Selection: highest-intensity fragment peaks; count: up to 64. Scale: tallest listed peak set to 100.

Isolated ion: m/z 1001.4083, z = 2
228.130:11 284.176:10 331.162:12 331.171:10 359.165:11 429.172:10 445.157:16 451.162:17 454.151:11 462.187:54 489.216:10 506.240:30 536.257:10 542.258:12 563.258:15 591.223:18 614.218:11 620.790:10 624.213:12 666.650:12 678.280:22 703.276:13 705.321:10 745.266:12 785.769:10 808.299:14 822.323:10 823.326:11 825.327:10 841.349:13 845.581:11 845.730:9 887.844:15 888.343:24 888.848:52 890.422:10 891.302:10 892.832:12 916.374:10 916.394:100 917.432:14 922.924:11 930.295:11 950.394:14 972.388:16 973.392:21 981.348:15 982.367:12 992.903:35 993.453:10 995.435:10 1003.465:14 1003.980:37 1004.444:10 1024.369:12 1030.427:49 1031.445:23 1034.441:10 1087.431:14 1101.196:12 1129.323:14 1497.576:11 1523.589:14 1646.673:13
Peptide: NLMFGDYMNPDLEGDDR - 99%
Formula: C84H124N22O31S2
Monoisotopic mass: 2000.8244 Da
Error: -11.2 ppm
Intensity explained: 51%
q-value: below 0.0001
What each peak is:
228.130 11 b2+
284.176 10 ?
331.162 12 ?
331.171 10 a3+
359.165 11 b3+
429.172 10 ?
445.157 16 y4-NH3+
451.162 17 int(MFGD)
454.151 11 ?
462.187 54 y4+
489.216 10 b4-NH3+
506.240 30 b4+
536.257 10 ?
542.258 12 ?
563.258 15 b5+
591.223 18 y5+
614.218 11 ?
620.790 10 ?
624.213 12 ?
666.650 12 ?
678.280 22 b6+
703.276 13 ?
705.321 10 ?
745.266 12 ?
785.769 10 ?
808.299 14 ?
822.323 10 y14++
823.326 11 b7-H2O+
825.327 10 ?
841.349 13 b7+
845.581 11 ?
845.730 9 ?
887.844 15 y15++
888.343 24 y15++ 13C
888.848 52 y15++ 13C2
890.422 10 ?
891.302 10 ?
892.832 12 ?
916.374 10 ?
916.394 100 y8+
917.432 14 ?
922.924 11 ?
930.295 11 ?
950.394 14 ?
972.388 16 b8+
973.392 21 ?
981.348 15 ?
982.367 12 ?
992.903 35 precursor-NH3++
993.453 10 ?
995.435 10 ?
1003.465 14 ?
1003.980 37 ?
1004.444 10 ?
1024.369 12 ?
1030.427 49 y9+
1031.445 23 ?
1034.441 10 ?
1087.431 14 ?
1101.196 12 ?
1129.323 14 ?
1497.576 11 ?
1523.589 14 b13-NH3+
1646.673 13 ?

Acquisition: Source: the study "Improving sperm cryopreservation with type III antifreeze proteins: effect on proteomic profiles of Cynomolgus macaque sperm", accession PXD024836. Conditions of this sample: organism: Macaca fascicularis; material: sperm. Digestion enzyme: trypsin. Analysis was carried out on timsTOF Pro.